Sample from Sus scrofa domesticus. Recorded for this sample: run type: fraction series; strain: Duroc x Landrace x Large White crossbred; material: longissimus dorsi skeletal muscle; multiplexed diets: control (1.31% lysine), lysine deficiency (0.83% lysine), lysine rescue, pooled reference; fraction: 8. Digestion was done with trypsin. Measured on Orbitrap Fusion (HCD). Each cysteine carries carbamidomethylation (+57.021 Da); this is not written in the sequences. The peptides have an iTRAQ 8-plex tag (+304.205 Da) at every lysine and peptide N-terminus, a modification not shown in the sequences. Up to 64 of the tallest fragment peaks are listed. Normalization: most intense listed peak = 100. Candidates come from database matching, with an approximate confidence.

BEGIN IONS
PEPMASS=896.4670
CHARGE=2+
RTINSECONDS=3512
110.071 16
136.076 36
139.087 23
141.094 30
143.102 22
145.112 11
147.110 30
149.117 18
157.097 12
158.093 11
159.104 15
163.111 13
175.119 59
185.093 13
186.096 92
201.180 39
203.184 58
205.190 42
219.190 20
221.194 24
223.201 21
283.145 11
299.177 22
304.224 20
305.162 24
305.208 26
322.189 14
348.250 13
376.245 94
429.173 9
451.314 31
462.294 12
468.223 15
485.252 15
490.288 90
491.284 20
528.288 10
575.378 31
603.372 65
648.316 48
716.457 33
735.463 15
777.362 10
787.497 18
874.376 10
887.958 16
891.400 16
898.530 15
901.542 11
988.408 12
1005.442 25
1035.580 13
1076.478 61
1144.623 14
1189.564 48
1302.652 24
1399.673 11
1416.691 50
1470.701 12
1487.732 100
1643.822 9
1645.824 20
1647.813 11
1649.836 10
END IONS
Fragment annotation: y(1) +R (175.119), y(2) +F (322.189), y(3) +Y (485.252), y(4) +Y (648.316), y(5) +E (777.362), y(6) +N (891.400), y(7) +N (1005.442), y(8) +A (1076.478), y(9) +L (1189.564), y(10) +L (1302.652), y(11) +N (1416.691), b(1) +A (376.245), b(2) +N (490.288), b(3) +L (603.372), b(4) +L (716.457), b(5) +A (787.497), b(6) +N (901.542), b(8) +NE (1144.623), y(1)-NH3 (158.093), y(2)-NH3 (305.162), y(3)-NH3 (468.223), y(6)-NH3 (874.376), y(7)-NH3 (988.408), y(11)-NH3 (1399.673), a(1) (348.250), a(2) (462.294), a(3) (575.378), parent-NH3^2 (887.958), int ANNE (429.173), imm(Y) (136.076)
Proposed peptide: ANLLANNEYYFR (very strong)
Modifications: only the fixed ones
Molecular formula: C75[13C]7H122N21[15N]O23
Intensity explained: 52%
Cleavages seen: 11 of 11
Residues whose order the peaks leave open: none